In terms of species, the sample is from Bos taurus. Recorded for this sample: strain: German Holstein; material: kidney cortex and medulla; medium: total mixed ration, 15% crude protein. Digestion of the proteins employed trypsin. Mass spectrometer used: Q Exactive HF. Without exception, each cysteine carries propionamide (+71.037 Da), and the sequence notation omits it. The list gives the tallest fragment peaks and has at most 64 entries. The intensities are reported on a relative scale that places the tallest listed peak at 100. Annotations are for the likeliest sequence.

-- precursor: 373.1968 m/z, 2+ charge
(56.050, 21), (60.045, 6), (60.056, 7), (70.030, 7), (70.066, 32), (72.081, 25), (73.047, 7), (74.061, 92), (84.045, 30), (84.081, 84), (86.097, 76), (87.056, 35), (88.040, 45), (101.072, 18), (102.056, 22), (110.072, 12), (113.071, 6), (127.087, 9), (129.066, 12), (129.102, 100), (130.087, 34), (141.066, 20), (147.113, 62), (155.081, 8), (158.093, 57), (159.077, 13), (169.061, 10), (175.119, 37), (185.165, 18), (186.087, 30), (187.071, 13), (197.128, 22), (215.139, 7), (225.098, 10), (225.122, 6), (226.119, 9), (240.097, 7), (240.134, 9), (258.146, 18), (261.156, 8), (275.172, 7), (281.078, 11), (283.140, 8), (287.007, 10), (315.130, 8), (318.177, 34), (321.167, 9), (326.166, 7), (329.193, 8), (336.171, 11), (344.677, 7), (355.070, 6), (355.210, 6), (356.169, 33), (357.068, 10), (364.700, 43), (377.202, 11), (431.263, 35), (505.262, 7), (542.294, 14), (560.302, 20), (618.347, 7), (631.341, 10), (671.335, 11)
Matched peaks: 147.113 [y1+ +K], 261.156 [y2+ +N], 318.177 [y3+ +G], 431.263 [y4+ +I], 560.302 [y5+ +E], 631.341 [y6+ +A], 186.087 [b2+ +NA], 315.130 [b3+ +E], 129.102 [y1-H2O+], 130.087 [y1-NH3+], 542.294 [y5-H2O+], 169.061 [b2-NH3+], 87.056 [a1+], 158.093 [a2+], 84.045 [imm E-H2O], 84.081 [imm K-NH3], 86.097 [imm L/I], 102.056 [imm E]
Suggested sequence: NAEIGNK (0.99)
Mods: none | Elemental formula: C30H52N10O12 | Cleavages seen: 6 of 6 | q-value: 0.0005 | Order taken from the database: none